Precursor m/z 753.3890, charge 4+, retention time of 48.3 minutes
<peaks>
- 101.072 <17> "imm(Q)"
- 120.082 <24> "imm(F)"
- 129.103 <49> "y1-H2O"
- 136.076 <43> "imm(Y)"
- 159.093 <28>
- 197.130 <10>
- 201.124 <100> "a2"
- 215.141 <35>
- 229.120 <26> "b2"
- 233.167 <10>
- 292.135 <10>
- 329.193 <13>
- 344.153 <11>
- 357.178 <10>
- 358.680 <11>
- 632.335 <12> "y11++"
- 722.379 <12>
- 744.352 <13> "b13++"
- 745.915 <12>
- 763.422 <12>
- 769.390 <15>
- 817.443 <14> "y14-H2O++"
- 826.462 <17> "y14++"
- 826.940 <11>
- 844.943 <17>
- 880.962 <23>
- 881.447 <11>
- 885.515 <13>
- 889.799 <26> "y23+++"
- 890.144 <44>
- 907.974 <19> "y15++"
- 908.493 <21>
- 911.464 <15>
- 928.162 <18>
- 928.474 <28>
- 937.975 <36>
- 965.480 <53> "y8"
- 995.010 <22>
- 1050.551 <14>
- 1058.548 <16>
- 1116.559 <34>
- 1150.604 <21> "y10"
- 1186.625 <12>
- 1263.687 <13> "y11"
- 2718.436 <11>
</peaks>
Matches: {"DIDPAQKADEIYQFLLGKPVYEQMAK": "fairly high, 90%"}
Mods: none | Formula: C137H212N32O42S | Calculated mass: 3009.5158 Da | Explained intensity: 45% | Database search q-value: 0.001 | Observed mass: 3009.527 Da

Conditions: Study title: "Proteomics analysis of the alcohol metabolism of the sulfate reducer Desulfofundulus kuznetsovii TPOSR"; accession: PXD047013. The sample was sourced from Desulfofundulus sp. TPOSR. Conditions of this sample: strain: TPOSR (DSM 110707); genome: GCF_011393055.1; material: cells; treatment: lactate (20 mM) as electron donor; time: mid-exponential phase. The protease used was trypsin. Instrument used: Orbitrap Exploris 480. Fragmentation used: HCD.